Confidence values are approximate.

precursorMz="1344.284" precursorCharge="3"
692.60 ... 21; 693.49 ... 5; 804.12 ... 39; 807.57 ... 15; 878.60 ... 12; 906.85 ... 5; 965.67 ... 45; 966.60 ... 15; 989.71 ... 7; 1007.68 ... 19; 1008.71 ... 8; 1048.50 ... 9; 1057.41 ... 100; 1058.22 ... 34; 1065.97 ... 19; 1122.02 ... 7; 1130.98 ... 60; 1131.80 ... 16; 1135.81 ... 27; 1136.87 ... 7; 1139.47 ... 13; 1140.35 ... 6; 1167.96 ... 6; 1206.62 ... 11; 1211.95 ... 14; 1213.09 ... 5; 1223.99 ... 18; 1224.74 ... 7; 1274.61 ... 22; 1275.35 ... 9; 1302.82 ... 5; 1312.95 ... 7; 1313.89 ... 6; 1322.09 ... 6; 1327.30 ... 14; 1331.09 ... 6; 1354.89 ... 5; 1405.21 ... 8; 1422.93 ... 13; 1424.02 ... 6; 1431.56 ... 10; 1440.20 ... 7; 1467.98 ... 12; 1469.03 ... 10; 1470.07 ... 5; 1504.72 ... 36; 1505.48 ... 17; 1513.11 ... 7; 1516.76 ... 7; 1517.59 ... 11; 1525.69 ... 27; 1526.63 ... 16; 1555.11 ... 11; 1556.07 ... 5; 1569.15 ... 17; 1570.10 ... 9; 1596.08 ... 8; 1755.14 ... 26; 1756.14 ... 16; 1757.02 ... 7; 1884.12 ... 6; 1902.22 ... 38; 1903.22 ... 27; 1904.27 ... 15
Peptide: FLGPFSEQTPSYLTGEFPGDYGW[Dioxidation]DTAGLSADPETFAK (confidence 35%)
Annotated peaks:
| m/z | ion |
|---|---|
| 692.60 | y6 |
| 807.57 | y7 |
| 878.60 | y8 |
| 965.67 | y9 |
| 1135.81 | y11 |
| 1422.93 | y14 |
| 1065.97 | y20++ |
| 1139.47 | y21++ |
| 1513.11 | y28++ |
| 906.85 | b8 |
| 1007.68 | b9 |
| 1354.89 | b12 |
| 1467.98 | b13 |
| 1755.14 | b16 |
| 1902.22 | b17 |
| 1167.96 | b21++ |
| 989.71 | b9-H2O |
| 1884.12 | b17-H2O |
| 693.49 | y6 isotope |
| 966.60 | y9 isotope |
| 1008.71 | b9 isotope |
| 1136.87 | y11 isotope |
| 1424.02 | y14 isotope |
| 1469.03 | b13 isotope |
| 1756.14 | b16 isotope |
| 1903.22 | b17 isotope |

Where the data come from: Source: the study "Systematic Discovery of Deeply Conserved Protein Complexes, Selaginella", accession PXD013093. Species: Selaginella moellendorffii. Sample details: run type: fraction series; material: green tissue; extract: native protein extract, size exclusion chromatography; fraction: SEC fraction 05. Enzyme: trypsin. Spectra were acquired on Orbitrap Fusion Lumos. Expect fragment mass errors of up to 0.5 m/z.